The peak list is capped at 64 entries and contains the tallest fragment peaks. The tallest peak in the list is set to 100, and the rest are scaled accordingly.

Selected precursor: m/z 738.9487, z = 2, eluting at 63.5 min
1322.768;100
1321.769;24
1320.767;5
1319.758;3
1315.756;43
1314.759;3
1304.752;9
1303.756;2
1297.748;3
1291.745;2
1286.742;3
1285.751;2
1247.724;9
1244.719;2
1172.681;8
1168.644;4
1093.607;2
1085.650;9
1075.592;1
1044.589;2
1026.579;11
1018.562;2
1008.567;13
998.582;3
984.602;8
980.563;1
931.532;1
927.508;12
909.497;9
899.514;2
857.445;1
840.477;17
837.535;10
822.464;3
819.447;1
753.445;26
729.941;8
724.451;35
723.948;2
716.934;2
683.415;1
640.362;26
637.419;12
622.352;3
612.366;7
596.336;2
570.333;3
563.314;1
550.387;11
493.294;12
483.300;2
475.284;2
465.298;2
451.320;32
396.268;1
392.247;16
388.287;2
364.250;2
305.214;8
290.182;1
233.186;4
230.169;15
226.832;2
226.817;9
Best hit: [TMTpro]-STFISSVK[TMTpro] (99%)
Chemical formula: C55[13C]14H115N11[15N]4O19; Calculated monoisotopic mass: 1475.8845 Da; Explained intensity: 51%; Backbone bonds with an ion: 7 of 7; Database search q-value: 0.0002; Neutral mass: 1475.883 Da; Stretches of unproven order: none
Identified fragments:
m/z 451.320: y1
m/z 550.387: y2
m/z 637.419: y3
m/z 724.451: y4
m/z 837.535: y5
m/z 984.602: y6
m/z 1085.650: y7
m/z 392.247: b1
m/z 493.294: b2
m/z 640.362: b3
m/z 753.445: b4
m/z 840.477: b5
m/z 927.508: b6
m/z 1026.579: b7
m/z 475.284: b2-H2O
m/z 622.352: b3-H2O
m/z 822.464: b5-H2O
m/z 909.497: b6-H2O
m/z 1008.567: b7-H2O
m/z 364.250: a1
m/z 465.298: a2
m/z 612.366: a3
m/z 899.514: a6
m/z 998.582: a7
m/z 729.941: precursor-H2O 2+
m/z 305.214: cleaved tag

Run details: Enzyme: trypsin. MS instrument: Orbitrap Fusion Lumos.